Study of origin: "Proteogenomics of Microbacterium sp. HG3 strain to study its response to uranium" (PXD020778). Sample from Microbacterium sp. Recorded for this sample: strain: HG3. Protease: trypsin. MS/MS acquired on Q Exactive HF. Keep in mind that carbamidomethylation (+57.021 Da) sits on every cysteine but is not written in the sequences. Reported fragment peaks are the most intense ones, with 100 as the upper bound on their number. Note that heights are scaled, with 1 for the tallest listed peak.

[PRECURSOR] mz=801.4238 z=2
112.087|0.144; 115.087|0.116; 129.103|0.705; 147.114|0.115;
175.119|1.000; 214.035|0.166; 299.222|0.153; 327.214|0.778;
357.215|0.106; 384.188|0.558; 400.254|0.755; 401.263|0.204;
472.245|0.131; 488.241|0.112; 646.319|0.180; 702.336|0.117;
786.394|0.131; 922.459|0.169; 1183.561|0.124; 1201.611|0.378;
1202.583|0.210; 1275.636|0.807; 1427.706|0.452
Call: IGRPQQLYTGSPER
Assignment confidence: 90%
PTMs: none | Elemental formula: C69H112N22O22 | Error: +0.6 ppm | Share of listed intensity explained: 62% | Backbone bonds with an ion: 6 of 13
Peak labels: {"y1": 175.119, "y11": 1275.636, "b3": 327.214, "y3-NH3": 384.188, "b13": 1427.706, "b11": 1201.611, "y6": 646.319, "y8": 922.459, "a3": 299.222, "imm. R-NH3": 112.087, "y4": 488.241}